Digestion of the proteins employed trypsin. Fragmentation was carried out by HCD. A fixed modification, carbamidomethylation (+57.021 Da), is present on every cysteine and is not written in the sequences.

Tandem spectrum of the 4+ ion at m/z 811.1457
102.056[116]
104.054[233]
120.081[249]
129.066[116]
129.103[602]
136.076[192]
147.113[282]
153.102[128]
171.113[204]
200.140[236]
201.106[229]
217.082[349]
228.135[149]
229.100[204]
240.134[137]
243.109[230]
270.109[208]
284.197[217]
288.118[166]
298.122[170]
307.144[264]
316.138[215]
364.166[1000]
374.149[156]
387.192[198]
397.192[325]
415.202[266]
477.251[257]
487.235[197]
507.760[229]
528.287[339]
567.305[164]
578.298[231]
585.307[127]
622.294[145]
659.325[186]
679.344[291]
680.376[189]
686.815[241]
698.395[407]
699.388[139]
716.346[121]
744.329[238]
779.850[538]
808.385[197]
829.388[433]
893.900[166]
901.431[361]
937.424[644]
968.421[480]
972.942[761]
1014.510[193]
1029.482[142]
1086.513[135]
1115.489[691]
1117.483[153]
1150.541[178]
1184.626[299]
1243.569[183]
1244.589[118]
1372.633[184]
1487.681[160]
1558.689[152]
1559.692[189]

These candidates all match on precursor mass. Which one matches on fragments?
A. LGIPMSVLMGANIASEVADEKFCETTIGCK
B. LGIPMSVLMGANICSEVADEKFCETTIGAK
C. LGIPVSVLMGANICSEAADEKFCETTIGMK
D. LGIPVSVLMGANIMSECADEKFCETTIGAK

Candidate A.

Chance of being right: 99%
Labelled peaks:
147.11,y1
307.14,y2
364.17,y3
477.25,y4
578.30,y5
679.34,y6
808.39,y7
968.42,y8
1115.49,y9
1243.57,y10
622.29,y10++
415.20,y10+++
1372.63,y11
686.82,y11++
744.33,y12++
1558.69,y13
779.85,y13++
829.39,y14++
893.90,y15++
937.42,y16++
972.94,y17++
1029.48,y18++
1086.51,y19++
1150.54,y21++
171.11,b2
284.20,b3
698.40,b7
1184.63,b12
129.10,y1-H2O
153.10,b2-H2O
680.38,b7-H2O
129.07,int. GA
200.14,int. NI-CO
201.11,int. PM-CO
217.08,int. SE
228.14,int. NI
229.10,int. PM
243.11,int. GAN
270.11,int. ASE-H2O
288.12,int. ASE
374.15,int. MGAN
528.29,int. PMSVL
659.33,int. PMSVLM
102.06,imm(E)
104.05,imm(M)
120.08,imm(F)
1559.69,y13 iso1